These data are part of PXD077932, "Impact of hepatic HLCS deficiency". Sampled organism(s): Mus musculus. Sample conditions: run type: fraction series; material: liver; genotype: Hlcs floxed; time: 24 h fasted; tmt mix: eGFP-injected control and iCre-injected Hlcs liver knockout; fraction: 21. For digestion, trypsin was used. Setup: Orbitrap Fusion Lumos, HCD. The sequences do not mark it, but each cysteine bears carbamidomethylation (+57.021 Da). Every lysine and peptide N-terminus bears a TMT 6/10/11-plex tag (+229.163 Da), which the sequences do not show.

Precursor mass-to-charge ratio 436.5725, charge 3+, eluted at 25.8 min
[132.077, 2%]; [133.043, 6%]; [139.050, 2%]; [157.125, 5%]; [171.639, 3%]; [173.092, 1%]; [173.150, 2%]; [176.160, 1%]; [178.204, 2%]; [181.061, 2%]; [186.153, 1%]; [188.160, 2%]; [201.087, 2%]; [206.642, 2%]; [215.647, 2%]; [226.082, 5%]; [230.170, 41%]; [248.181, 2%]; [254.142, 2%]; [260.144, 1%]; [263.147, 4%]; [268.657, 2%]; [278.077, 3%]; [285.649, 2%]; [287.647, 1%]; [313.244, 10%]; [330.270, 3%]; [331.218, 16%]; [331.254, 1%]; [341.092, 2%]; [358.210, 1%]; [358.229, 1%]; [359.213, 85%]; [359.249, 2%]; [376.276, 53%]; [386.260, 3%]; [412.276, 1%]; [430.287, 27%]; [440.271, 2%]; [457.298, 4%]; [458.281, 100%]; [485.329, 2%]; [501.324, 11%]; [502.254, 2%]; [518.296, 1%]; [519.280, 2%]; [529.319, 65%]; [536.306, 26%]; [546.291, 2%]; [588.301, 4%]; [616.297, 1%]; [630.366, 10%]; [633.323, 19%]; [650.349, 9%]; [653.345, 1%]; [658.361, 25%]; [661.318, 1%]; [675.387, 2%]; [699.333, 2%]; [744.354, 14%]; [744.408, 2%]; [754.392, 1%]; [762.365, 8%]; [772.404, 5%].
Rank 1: EVAENCK (confidence 0.99)
Calculated mass: 1306.6957 Da | Error: -0.0 ppm | Matched intensity: 84% | Backbone bonds with an ion: 6 of 6 | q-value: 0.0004 | Source protein: Isocitrate dehydrogenase [NAD] subunit alpha, mitochondrial (Idh3a, Q9D6R2) | Taxon: Mus musculus | Neutral mass: 1306.696 Da
Peak annotations: 133.04: C(cam) immonium, 173.09: internal AE-CO, 201.09: internal AE, 230.17: intact tag, 260.14: y2-NH3++, 268.66: y2++, 331.22: a1+, 359.21: b1+, 359.25: y1-NH3+, 376.28: y1+, 430.29: a2+, 440.27: b2-H2O+, 458.28: b2+, 501.32: a3+, 518.30: y2-H2O+, 519.28: y2-NH3+, 529.32: b3+, 536.31: y2+, 630.37: a4+, 633.32: y3-NH3+, 650.35: y3+, 658.36: b4+, 744.41: a5+, 754.39: b5-H2O+, 762.37: y4-NH3+, 772.40: b5+